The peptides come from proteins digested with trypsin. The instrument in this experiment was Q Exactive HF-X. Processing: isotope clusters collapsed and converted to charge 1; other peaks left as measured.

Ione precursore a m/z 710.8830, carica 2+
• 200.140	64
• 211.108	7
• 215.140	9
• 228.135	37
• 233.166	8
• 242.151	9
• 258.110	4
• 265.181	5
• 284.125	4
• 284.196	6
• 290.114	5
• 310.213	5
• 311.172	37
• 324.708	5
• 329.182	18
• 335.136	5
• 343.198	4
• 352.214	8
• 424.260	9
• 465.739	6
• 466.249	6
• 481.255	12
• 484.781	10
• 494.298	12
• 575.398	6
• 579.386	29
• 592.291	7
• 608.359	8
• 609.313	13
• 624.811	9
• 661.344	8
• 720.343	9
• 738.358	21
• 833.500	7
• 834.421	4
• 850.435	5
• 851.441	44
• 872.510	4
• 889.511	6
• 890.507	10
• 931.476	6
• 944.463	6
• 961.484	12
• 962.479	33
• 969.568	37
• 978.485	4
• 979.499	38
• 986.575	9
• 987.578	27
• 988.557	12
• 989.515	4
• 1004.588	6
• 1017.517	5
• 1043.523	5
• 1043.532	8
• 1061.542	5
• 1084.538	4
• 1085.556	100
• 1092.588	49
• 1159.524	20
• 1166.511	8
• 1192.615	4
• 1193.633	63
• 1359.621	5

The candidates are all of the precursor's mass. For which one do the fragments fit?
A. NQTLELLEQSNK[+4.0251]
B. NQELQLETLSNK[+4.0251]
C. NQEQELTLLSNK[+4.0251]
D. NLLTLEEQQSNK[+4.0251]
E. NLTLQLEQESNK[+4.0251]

NLTLQLEQESNK[+4.0251], candidate E. Matched b and y ions stand at 3 for A, 2 for B, 2 for C, 5 for D and 11 for E.

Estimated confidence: secure
Assignments: 265.18 y2, 352.21 y3, 481.26 y4, 609.31 y5, 738.36 y6, 851.44 y7, 979.50 y8, 1092.59 y9, 1193.63 y10, 228.14 b2, 329.18 b3, 592.29 y5-NH3, 720.34 y6-H2O, 834.42 y7-NH3, 961.48 y8-H2O, 962.48 y8-NH3, 211.11 b2-NH3, 311.17 b3-H2O, 424.26 b4-H2O, 200.14 a2, 215.14 internal LT, 242.15 internal LQ, 258.11 internal EQ, 343.20 internal TLQ